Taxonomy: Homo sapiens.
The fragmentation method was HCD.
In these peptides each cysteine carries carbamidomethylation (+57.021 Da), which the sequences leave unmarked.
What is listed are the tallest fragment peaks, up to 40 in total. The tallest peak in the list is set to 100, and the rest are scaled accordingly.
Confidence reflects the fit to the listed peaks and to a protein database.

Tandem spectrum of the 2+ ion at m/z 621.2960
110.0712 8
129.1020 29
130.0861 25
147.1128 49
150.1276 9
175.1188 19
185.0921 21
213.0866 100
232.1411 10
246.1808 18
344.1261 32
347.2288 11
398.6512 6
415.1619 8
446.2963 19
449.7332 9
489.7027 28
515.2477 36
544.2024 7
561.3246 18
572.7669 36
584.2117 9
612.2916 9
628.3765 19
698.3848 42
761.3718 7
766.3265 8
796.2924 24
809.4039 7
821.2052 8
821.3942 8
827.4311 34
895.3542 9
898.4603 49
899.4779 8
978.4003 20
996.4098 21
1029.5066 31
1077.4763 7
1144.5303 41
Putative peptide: PDMAEHDVTVK (99%)
Modified residues: none
Elemental formula: C52H84N14O19S
Matched intensity: 88%
Bonds covered: 10 of 10
Protein match: Xaa-Arg dipeptidase (PM20D2, Q8IYS1)
Organism: Homo sapiens
Measured neutral mass: 1240.577 Da
Fragment assignments:
H immonium: 110.0712
y1-H2O+: 129.1020
y1-NH3+: 130.0861
y1+: 147.1128
a2+: 185.0921
b2+: 213.0866
y2+: 246.1808
b3+: 344.1261
y3+: 347.2288
b7++: 398.6512
b4+: 415.1619
y4+: 446.2963
y8++: 449.7332
b9-H2O++: 489.7027
y9++: 515.2477
b5+: 544.2024
y5+: 561.3246
y10++: 572.7669
parent-H2O++: 612.2916
y6+: 698.3848
b7+: 796.2924
y7-H2O+: 809.4039
y7+: 827.4311
b8+: 895.3542
y8+: 898.4603
b9-H2O+: 978.4003
b9+: 996.4098
y9+: 1029.5066
b10-H2O+: 1077.4763
y10+: 1144.5303